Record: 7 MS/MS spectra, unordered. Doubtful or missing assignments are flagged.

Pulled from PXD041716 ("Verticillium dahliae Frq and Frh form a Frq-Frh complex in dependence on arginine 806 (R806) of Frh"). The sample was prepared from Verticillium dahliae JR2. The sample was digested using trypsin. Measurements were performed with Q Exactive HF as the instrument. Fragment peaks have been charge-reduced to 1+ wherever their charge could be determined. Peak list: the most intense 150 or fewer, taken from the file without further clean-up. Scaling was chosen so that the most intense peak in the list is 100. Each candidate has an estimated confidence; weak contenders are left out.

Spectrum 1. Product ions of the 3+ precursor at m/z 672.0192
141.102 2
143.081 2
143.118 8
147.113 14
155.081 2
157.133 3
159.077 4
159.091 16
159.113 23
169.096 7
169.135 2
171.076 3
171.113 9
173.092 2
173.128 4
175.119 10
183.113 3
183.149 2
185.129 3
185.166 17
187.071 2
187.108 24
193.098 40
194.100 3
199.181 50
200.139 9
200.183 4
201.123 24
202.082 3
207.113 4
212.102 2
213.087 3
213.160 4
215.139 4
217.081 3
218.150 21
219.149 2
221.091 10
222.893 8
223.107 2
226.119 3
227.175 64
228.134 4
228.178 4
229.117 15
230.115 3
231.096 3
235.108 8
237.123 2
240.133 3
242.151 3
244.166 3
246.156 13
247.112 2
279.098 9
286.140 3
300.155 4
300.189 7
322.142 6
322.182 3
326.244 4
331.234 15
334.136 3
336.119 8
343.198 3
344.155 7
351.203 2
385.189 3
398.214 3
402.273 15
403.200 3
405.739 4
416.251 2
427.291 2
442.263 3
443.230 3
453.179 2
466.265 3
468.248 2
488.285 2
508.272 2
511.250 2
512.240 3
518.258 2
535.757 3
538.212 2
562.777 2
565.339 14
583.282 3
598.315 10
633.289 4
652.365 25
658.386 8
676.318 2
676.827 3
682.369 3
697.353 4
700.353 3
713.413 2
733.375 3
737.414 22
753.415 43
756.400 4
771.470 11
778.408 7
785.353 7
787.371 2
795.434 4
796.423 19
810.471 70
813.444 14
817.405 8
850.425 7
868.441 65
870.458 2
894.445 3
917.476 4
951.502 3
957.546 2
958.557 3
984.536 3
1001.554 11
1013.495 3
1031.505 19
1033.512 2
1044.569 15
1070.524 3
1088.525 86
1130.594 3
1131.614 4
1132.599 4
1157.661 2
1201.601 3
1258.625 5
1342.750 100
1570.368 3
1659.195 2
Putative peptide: ILVTGANSGIGYDTSYALAK - high
Modifications: none | Formula: C90H144N22O30 | Explained intensity: 55% | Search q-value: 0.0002 | Protein's organism: Verticillium dahliae
Ions assigned:
143.118 → int GI-28
147.113 → y1
157.133 → int AL-28
159.077 → int TG
171.113 → int GI
185.129 → int AL
185.166 → int LV-28
193.098 → int GY-28
194.100 → int GY-28 isotope
199.181 → a2
200.139 → y2-18
200.183 → a2 isotope
201.123 → y2-17
202.082 → int NS
207.113 → int YA-28
212.102 → int TGA-18
213.160 → int LV
217.081 → int DT
218.150 → y2
221.091 → int GY
227.175 → b2
228.134 → int GIG
228.178 → b2 isotope
230.115 → int TGA
235.108 → int YA
279.098 → int YD
322.142 → int SYA
326.244 → b3
331.234 → y3
336.119 → int GYD
344.155 → int TGAN
402.273 → y4
427.291 → b4
535.757 → y10-18^2
565.339 → y5
652.365 → y6
753.415 → y7
795.434 → b9-18
796.423 → b9-17
813.444 → b9
850.425 → y8-18
868.441 → y8
894.445 → y18^2
1013.495 → y9-18
1031.505 → y9
1070.524 → y10-18
1088.525 → y10
1201.601 → y11
1258.625 → y12

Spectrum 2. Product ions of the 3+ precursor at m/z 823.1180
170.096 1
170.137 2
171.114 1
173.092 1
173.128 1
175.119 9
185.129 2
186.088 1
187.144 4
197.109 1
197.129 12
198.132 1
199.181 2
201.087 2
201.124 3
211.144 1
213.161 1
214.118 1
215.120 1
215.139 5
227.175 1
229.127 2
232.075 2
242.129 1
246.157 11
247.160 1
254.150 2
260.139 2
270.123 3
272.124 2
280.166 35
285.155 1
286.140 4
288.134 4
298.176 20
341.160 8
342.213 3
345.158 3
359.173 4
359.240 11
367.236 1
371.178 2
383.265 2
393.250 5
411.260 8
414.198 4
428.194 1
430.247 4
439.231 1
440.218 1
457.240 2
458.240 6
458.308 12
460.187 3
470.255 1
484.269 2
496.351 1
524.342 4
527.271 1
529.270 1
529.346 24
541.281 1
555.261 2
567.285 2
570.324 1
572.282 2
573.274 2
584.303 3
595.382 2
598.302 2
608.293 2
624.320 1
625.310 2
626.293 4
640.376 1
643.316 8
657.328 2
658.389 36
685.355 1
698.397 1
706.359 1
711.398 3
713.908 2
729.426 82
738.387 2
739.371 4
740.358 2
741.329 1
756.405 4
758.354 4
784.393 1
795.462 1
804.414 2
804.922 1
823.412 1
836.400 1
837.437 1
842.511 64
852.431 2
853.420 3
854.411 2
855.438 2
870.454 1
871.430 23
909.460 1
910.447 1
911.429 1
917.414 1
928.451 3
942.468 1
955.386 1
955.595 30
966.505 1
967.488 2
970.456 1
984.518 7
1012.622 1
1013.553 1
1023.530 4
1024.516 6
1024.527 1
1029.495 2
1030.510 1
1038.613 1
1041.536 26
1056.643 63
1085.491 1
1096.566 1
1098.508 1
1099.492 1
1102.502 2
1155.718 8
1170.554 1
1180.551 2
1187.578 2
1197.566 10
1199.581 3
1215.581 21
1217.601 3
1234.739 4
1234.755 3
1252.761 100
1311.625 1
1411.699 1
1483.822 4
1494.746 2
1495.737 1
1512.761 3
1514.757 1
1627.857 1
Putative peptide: unidentified

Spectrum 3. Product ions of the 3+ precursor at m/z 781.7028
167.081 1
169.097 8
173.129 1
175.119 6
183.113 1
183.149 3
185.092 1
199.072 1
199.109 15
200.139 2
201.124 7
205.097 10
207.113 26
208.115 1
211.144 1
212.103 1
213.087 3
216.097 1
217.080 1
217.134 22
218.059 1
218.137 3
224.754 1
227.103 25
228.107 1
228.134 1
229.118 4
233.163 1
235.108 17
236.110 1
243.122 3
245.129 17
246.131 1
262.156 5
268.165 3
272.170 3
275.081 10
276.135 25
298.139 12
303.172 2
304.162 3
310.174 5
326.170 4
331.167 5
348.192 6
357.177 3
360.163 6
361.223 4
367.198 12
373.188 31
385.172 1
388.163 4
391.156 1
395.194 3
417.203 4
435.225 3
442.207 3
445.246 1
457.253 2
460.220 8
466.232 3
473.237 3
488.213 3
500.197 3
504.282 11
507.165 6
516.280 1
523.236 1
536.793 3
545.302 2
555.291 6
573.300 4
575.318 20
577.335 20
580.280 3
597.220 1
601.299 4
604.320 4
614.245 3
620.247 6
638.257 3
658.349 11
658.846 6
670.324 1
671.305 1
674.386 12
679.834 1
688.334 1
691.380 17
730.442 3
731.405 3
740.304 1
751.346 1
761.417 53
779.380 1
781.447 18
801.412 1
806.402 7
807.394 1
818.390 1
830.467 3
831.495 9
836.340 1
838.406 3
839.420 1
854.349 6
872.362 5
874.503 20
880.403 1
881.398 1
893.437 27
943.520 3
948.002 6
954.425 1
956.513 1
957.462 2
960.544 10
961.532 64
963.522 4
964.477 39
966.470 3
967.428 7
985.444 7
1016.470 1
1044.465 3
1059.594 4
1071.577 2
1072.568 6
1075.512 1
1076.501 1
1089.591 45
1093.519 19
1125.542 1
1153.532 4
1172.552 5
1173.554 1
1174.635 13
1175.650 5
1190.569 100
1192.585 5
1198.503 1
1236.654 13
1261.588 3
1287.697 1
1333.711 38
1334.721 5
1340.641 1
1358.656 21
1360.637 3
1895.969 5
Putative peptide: SFLSYC[Carbamidomethyl]GGLPAPEASDNPLGYK - high
Modifications: carbamidomethylation on C6 | Formula: C105H155N25O34S | Explained intensity: 36% | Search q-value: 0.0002 | Protein's organism: Verticillium dahliae
Ions assigned:
207.113 → a2
208.115 → a2 isotope
228.134 → int GGL
235.108 → b2
236.110 → b2 isotope
268.165 → int GLP
275.081 → int C[Carbamidomethyl]GG
298.139 → int APE
310.174 → y2
348.192 → b3
367.198 → y3
385.172 → int PEAS
388.163 → int C[Carbamidomethyl]GGL
395.194 → y7-17^2
435.225 → b4
466.232 → int PAPEA
500.197 → int PEASD
577.335 → y5
580.280 → b5-18
614.245 → int PEASDN
679.834 → y13^2
691.380 → y6
740.304 → b6-18
806.402 → y7
854.349 → b8-18
872.362 → b8
893.437 → y8
964.477 → y9
967.428 → b9-18
985.444 → b9
1075.512 → y10-18
1076.501 → y10-17
1093.519 → y10
1125.542 → a11
1153.532 → b11
1172.552 → y11-18
1173.554 → y11-18 isotope
1190.569 → y11
1261.588 → y12
1340.641 → y13-18
1358.656 → y13

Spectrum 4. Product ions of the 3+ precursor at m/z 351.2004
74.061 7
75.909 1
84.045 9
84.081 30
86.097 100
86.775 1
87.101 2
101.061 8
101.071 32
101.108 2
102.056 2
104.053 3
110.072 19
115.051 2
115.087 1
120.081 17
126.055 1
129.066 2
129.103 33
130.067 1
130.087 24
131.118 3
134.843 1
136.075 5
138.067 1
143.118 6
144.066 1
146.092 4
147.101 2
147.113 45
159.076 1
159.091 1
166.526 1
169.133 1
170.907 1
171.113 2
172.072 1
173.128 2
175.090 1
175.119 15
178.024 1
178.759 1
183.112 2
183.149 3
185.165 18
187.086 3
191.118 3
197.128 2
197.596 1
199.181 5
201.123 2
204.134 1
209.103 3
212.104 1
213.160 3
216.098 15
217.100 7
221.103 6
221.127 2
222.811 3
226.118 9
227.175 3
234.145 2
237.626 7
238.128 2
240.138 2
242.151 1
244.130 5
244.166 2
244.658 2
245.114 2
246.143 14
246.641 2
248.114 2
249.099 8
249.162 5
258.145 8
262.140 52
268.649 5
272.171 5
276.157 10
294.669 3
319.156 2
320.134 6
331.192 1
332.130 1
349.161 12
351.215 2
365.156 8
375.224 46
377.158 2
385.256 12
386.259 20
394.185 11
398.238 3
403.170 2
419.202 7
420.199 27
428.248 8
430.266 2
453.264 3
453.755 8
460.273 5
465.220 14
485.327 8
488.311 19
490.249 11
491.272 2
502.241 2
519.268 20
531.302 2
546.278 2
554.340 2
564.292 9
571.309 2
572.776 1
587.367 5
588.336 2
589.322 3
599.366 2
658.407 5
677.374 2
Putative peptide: [Carbamidomethyl]-AQHAVILDK - fairly high
Modifications: carbamidomethylation on the N-terminus | Formula: C46H78N14O14 | Explained intensity: 57% | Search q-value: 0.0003
Ions assigned:
74.061 → y1^2
84.045 → Imm-Q-17
84.081 → Imm-K-17
86.097 → Imm-L/I
87.101 → Imm-L/I isotope
101.071 → a1
101.108 → Imm-K
110.072 → Imm-H
129.066 → b1
129.103 → y1-18
130.087 → y1-17
143.118 → int AV-28
147.113 → y1
171.113 → int AV
185.165 → int VI-28
197.596 → b3^2
199.181 → int IL-28
209.103 → int HA
213.160 → int VI
227.175 → int IL
244.130 → y2-18
244.658 → y4^2
245.114 → y2-17
262.140 → y2
375.224 → y3
377.158 → b3-17
394.185 → b3
398.238 → y7^2
453.264 → y8-18^2
453.755 → y8-17^2
465.220 → b4
488.311 → y4
546.278 → b5-18
564.292 → b5
658.407 → y6
677.374 → b6

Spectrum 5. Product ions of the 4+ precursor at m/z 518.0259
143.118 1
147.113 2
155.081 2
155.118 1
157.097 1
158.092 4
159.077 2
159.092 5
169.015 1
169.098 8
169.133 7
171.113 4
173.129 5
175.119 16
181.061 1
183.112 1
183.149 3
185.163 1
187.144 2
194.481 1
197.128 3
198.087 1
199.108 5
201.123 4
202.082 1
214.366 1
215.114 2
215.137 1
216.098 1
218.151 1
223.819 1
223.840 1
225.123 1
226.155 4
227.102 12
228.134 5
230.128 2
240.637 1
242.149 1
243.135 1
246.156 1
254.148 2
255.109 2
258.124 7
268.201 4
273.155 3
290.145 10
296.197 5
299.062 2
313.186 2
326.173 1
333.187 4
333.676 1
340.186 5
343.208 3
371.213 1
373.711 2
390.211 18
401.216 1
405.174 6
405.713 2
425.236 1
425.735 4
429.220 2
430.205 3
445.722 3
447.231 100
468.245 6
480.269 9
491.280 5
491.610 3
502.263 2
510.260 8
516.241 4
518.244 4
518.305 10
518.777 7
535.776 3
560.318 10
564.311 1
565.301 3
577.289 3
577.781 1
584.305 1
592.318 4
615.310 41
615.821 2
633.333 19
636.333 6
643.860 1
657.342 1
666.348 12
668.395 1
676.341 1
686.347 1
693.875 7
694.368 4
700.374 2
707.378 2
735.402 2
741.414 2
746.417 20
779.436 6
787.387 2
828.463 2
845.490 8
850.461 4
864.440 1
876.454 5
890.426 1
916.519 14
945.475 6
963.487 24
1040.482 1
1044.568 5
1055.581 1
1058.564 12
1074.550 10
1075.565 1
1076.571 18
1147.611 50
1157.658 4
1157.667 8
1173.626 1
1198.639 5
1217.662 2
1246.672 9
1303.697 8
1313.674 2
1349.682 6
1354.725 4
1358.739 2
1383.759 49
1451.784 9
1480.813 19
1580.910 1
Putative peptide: [Carbamidomethyl]-SKQDPSKIELVTAPLDDR - medium; or SK[Carbamidomethyl]QDPSKIELVTAPLDDR - very low
Ions assigned, taking the likeliest candidate:
158.092 → y1-17
175.119 → y1
273.155 → b2
290.145 → y2
313.186 → int PSK
326.173 → int PLD
401.216 → b3
405.174 → y3
405.713 → b7-18^2
516.241 → b4
535.776 → b9^2
592.318 → b10^2
615.310 → y5
633.333 → b11-17^2
668.395 → int PSKIEL
686.347 → y6
787.387 → y7
1383.759 → b12

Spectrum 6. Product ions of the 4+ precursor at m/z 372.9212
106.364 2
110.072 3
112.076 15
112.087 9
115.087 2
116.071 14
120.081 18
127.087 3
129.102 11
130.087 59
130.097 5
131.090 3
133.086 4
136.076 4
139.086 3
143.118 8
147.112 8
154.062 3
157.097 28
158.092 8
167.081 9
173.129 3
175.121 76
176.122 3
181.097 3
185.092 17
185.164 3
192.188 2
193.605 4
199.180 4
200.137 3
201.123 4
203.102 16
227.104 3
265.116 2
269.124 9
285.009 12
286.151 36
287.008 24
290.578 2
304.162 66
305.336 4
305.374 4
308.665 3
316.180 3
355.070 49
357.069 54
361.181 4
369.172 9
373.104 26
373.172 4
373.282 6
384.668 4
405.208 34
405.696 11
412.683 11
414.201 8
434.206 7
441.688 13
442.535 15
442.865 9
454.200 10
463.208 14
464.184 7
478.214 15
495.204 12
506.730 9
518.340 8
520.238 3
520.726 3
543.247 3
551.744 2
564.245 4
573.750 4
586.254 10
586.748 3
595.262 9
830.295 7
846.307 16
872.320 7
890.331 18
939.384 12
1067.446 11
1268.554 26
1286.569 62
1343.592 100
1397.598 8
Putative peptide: TTPSIVAFNDTER and a calcium ion in place of two protons (+37.947 Da), position not fixed by the fragments - fairly high
Protein's organism: Verticillium dahliae
Ions assigned:
112.087 → Imm-R-17
120.081 → Imm-F
158.092 → y1-17
175.121 → y1
176.122 → y1 isotope
185.092 → b2-18
203.102 → b2
286.151 → y2-18
304.162 → y2
405.208 → y3
495.204 → y8^2
551.744 → y9^2
586.254 → y10-18^2
586.748 → y10-17^2
595.262 → y10^2
872.320 → y7-18
890.331 → y7
1268.554 → y11-18
1286.569 → y11

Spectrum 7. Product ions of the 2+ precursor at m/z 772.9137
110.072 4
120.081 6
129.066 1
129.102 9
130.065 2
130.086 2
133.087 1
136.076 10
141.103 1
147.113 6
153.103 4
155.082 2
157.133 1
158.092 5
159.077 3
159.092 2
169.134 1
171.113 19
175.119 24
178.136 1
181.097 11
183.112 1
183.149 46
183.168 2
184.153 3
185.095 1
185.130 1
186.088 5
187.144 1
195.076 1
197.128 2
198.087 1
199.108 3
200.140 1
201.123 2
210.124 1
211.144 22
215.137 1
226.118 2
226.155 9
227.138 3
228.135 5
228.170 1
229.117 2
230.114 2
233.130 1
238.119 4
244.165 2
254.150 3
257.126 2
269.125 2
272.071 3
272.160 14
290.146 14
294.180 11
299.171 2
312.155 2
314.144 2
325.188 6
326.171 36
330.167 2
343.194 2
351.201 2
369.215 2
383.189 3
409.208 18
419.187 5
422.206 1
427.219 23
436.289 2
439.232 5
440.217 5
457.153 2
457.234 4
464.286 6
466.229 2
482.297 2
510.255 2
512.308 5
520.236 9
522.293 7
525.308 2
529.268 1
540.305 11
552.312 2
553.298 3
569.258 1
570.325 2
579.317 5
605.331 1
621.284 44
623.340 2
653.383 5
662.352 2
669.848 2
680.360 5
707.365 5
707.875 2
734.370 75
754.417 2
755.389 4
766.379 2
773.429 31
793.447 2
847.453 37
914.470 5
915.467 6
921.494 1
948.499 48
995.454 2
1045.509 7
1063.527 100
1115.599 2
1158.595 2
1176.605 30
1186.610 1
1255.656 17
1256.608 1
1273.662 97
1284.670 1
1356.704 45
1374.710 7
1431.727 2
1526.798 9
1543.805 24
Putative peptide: LGTPIDTIITTEDR - high
Modifications: none | Formula: C66H113N17O25 | Explained intensity: 72% | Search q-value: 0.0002
Ions assigned:
153.103 → b2-18
158.092 → y1-17
159.077 → int GT
171.113 → b2
175.119 → y1
181.097 → int TP-18
183.149 → int PI-28
184.153 → int PI-28 isotope
187.144 → int TI-28
197.128 → int TI-18
199.108 → int TP
201.123 → int ID-28
211.144 → int PI
215.137 → int TI
229.117 → int ID
244.165 → a3
254.150 → b3-18
272.160 → b3
290.146 → y2
312.155 → int IDT-18
326.171 → int PID
330.167 → int IDT
351.201 → b4-18
369.215 → b4
419.187 → y3
427.219 → int TPID
464.286 → b5-18
482.297 → b5
520.236 → y4
540.305 → int PIDTI
579.317 → b6-18
621.284 → y5
653.383 → int PIDTII
680.360 → b7-18
707.365 → y13-18^2
734.370 → y6
793.447 → b8-18
847.453 → y7
948.499 → y8
1045.509 → y9-18
1063.527 → y9
1158.595 → y10-18
1176.605 → y10
1273.662 → y11
1356.704 → y12-18
1374.710 → y12
1431.727 → y13